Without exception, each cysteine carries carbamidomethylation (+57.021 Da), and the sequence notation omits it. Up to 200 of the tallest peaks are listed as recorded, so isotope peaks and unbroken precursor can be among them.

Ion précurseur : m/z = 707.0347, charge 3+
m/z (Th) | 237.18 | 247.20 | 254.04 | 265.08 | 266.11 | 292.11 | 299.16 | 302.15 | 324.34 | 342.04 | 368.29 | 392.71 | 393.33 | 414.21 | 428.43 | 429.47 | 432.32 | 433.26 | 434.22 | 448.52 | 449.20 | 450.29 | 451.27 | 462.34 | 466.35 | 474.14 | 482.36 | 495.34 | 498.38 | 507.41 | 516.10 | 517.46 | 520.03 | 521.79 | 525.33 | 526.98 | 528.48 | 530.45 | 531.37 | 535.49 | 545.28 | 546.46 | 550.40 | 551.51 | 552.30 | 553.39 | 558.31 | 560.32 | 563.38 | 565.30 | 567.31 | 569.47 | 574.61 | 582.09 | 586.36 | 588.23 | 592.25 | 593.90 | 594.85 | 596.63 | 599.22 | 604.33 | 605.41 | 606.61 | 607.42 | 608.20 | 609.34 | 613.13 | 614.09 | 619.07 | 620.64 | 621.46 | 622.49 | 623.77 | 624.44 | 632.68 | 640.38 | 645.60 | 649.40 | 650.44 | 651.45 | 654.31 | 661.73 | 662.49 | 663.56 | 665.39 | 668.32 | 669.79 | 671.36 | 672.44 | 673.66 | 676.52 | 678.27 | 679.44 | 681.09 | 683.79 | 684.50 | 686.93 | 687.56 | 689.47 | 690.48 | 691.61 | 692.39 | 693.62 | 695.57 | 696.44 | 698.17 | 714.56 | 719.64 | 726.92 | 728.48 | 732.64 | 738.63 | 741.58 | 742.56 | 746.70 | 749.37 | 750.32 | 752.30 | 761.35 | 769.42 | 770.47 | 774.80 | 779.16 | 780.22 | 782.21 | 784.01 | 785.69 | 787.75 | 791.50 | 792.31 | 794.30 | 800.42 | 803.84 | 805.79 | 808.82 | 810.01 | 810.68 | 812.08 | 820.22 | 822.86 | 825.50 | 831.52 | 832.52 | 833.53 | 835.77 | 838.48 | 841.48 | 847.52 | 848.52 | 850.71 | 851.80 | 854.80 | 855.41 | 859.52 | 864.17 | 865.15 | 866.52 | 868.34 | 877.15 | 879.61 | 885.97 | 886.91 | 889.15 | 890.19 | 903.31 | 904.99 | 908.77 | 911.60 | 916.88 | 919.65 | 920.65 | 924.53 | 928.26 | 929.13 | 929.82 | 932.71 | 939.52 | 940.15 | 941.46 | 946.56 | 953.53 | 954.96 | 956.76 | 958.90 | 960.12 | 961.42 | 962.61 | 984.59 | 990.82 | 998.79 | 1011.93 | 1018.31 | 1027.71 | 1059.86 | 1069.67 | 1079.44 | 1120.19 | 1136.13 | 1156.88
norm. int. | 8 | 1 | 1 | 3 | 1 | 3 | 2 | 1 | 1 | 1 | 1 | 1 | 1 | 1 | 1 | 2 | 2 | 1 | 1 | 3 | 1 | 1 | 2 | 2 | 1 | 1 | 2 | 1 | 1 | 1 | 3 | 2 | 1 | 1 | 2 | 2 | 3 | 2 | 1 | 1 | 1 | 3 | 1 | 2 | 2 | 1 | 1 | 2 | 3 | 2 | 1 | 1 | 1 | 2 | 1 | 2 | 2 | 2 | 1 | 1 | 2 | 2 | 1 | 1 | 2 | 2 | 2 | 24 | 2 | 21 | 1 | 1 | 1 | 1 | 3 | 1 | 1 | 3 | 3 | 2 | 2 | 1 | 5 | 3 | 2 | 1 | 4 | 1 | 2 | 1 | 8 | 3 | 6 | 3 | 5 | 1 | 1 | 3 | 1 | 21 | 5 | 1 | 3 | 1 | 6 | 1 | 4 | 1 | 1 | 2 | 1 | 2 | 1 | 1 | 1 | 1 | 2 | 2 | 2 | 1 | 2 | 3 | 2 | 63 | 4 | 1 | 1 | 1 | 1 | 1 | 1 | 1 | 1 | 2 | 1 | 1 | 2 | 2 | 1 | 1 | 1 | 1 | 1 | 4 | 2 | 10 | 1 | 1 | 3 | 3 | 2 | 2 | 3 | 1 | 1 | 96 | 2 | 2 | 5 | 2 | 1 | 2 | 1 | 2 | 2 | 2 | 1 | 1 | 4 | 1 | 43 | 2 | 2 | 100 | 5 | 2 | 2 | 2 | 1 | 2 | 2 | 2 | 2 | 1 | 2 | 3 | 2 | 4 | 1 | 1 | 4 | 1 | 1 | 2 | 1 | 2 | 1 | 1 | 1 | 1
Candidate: TYQGIFSFDVLGLQDIHR(+10) (high, 99%)
Modifications: a heavy SILAC label on R18
Formula: C91[13C]6H145N21[15N]4O28
Calculated mass: 2118.0774 Da
Error: +2.3 ppm
Bond coverage: 6 of 17
Protein: YhaN AAA domain-containing protein (NWMN_1735, A0A0H3K8Z9)
Organism: Staphylococcus aureus
Precursor neutral mass: 2118.082 Da
Interpreted peaks:
a2+ 237.18
b2+ 265.08
b5+ 563.38
y16-H2O+++ 613.13
y16+++ 619.07
y5+ 678.27
y5+ isotope 679.44
b6-H2O+ 692.39
y13++ 779.16
y14++ 835.77
y15++ 864.17
y16++ 928.26
y8+ 961.42

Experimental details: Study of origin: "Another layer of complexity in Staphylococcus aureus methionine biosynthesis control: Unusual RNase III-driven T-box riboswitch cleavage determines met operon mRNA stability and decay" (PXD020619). Species: Staphylococcus aureus subsp. aureus str. Newman. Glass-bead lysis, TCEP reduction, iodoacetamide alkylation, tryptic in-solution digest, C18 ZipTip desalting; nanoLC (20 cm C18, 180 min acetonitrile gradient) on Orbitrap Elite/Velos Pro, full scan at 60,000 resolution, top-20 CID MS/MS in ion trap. The proteins underwent trypsin digestion. Tandem mass spectra were obtained by CID. Expect fragment mass errors of up to 0.5 m/z.